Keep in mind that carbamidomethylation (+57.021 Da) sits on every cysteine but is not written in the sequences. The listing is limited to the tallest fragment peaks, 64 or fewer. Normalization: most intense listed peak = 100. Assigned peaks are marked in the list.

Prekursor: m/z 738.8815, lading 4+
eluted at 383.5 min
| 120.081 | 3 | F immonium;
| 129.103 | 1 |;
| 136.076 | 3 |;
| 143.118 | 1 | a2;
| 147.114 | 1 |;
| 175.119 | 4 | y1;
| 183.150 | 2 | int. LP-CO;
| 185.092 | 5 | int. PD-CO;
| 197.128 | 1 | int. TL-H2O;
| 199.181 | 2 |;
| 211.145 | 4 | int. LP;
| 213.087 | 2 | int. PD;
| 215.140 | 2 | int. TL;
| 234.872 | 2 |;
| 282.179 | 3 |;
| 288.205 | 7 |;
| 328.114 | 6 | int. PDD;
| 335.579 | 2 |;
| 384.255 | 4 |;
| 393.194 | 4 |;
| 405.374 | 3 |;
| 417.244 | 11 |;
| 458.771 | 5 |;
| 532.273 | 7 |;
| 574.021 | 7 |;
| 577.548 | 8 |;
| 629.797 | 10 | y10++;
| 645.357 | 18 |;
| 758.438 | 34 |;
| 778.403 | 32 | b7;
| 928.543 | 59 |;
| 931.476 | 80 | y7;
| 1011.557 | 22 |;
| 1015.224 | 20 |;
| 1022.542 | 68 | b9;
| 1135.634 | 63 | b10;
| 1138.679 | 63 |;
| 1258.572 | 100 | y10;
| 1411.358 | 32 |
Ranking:
- GIDIHELPFLIMTTLPDDPDLFFHR - 0.90
Molecular formula: C138H206N32O38S; Calculated monoisotopic mass: 2951.4892 Da; Error: +2.6 ppm; Share of listed intensity explained: 55%; Bonds covered: 6 of 24; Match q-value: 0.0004; Source protein: DEAD box protein 1 (BN1205_040745, A0A125YJL1); Species: Toxoplasma gondii

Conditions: Species in the dataset: Homo sapiens and Toxoplasma gondii RH. Sample conditions: strain: RH AP2XII-1 mAID / AP2XI-2 mAID; material: infected human foreskin fibroblast cells; genotype: AP2XII-1 and AP2XI-2 conditional double knockdown (auxin-inducible degron); treatment: indole-3-acetic acid (AP2 depletion); time: 48 h; medium: DMEM with 10% fetal bovine serum. Digestion enzyme: trypsin. What were the spectra measured on? Q Exactive HF.